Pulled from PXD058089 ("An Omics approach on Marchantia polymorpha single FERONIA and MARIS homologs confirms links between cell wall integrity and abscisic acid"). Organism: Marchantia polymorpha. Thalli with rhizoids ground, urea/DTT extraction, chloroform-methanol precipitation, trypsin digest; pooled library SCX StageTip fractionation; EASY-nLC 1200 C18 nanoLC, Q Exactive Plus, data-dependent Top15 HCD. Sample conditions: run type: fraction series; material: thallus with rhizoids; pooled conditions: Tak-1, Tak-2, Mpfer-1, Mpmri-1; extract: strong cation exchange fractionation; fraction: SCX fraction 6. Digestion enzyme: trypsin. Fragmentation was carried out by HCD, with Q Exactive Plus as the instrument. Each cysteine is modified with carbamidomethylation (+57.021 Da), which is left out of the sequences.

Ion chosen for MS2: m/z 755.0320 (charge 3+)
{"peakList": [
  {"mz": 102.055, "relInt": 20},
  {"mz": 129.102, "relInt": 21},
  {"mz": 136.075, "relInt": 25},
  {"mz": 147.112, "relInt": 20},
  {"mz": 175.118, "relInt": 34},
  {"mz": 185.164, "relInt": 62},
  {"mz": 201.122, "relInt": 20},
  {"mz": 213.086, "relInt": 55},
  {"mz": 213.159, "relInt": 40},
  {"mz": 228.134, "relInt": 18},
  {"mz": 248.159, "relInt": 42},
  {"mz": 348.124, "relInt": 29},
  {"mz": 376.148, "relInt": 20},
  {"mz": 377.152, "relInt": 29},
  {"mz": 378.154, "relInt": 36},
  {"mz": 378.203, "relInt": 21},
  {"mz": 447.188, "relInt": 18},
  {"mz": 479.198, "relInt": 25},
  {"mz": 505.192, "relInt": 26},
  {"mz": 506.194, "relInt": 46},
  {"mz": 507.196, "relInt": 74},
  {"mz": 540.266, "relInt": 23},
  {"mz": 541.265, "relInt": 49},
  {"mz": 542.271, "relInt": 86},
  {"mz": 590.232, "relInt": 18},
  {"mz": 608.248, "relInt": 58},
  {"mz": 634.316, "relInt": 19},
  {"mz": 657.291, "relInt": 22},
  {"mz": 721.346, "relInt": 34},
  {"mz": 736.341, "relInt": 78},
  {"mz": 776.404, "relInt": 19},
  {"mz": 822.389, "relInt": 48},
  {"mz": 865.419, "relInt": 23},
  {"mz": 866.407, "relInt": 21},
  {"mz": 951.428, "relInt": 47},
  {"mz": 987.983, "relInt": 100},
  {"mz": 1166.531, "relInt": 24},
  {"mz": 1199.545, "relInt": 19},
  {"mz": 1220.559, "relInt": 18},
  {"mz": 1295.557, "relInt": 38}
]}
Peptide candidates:
1) SSNPGSLRDDGLIETSSTAEAR - 90%
Molecular formula: C90H151N29O39; Calculated mass: 2262.0724 Da; Precursor mass error: +0.8 ppm; Backbone bonds with an ion: 7 of 21; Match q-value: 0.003; Residues whose order the peaks leave open: S1-N3, P4-L12, S17-A21
Identified fragments: {"102.055": "imm(E)", "175.118": "y(1)", "634.316": "y(6)", "721.346": "y(7)", "822.389": "y(8)", "951.428": "y(9)", "987.983": "y(19) 2+", "1199.545": "b(12)"}